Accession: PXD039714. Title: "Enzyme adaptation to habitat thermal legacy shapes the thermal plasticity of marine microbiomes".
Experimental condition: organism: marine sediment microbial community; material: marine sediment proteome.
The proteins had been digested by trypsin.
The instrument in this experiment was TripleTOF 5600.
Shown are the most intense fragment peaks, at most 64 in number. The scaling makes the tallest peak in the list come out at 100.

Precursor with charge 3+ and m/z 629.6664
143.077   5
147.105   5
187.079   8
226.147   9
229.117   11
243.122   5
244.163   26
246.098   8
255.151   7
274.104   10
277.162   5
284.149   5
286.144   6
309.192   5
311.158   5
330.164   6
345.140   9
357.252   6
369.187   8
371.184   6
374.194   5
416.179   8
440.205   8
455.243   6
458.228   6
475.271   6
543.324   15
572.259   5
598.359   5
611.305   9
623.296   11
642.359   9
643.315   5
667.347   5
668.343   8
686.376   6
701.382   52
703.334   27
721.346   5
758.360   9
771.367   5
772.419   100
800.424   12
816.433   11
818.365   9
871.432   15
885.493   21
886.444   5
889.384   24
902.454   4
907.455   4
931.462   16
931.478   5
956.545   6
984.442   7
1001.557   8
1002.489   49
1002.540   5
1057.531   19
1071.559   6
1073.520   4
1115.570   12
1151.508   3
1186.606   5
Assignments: 229.117 is int ID; 244.163 is y2; 274.104 is int SAD; 330.164 is int SEL; 345.140 is int ASAD; 357.252 is y3; 455.243 is y4-NH3; 543.324 is y5; 572.259 is b5-H2O; 701.382 is y7; 703.334 is b6; 772.419 is y8; 816.433 is b7; 885.493 is y9; 931.462 is b8; 956.545 is y10; 1002.489 is b9; 1071.559 is y11; 1115.570 is b10; 1186.606 is b11
Top hit: MNKSELIDAIAASADLPK - about even, 50% / MNKSELIDAIAASADIPK - about even, 50%